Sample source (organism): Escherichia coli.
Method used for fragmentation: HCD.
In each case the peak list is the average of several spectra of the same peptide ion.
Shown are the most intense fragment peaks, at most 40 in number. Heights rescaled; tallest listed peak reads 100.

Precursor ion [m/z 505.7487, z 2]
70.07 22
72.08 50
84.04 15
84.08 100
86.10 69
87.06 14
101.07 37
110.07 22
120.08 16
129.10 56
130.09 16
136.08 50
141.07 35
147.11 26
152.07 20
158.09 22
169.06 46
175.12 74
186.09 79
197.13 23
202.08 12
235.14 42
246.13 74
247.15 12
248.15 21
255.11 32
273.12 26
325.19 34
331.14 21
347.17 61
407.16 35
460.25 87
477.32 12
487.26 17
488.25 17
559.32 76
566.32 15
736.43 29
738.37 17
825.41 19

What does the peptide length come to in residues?
9 amino acid residues.

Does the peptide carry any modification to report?
Yes, the following: oxidation on Y4.

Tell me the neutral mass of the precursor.
1009.483 Da, the result of (m/z minus 1.00728) times 2.

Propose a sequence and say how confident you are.
ANSY(ox)VIGDR [99%]

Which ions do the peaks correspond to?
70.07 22 ?
72.08 50 imm. V
84.04 15 ?
84.08 100 ?
86.10 69 imm. L/I
87.06 14 imm. N
101.07 37 ?
110.07 22 ?
120.08 16 ?
129.10 56 ?
130.09 16 ?
136.08 50 imm. Y
141.07 35 ?
147.11 26 ?
152.07 20 ?
158.09 22 a2
169.06 46 b2-NH3
175.12 74 y1
186.09 79 b2
197.13 23 ?
202.08 12 internal NS
235.14 42 ?
246.13 74 ?
247.15 12 ?
248.15 21 ?
255.11 32 b3-H2O
273.12 26 b3
325.19 34 ?
331.14 21 ?
347.17 61 y3
407.16 35 ?
460.25 87 y4
477.32 12 ?
487.26 17 ?
488.25 17 ?
559.32 76 y5
566.32 15 ?
736.43 29 ?
738.37 17 y6
825.41 19 y7

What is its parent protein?
Histidine biosynthesis bifunctional protein HisB (hisB, P06987), residues 123 to 131.

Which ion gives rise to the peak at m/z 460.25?
For m/z 460.25, the assignment is y4: the last 4 residues (IGDR), charge 1+.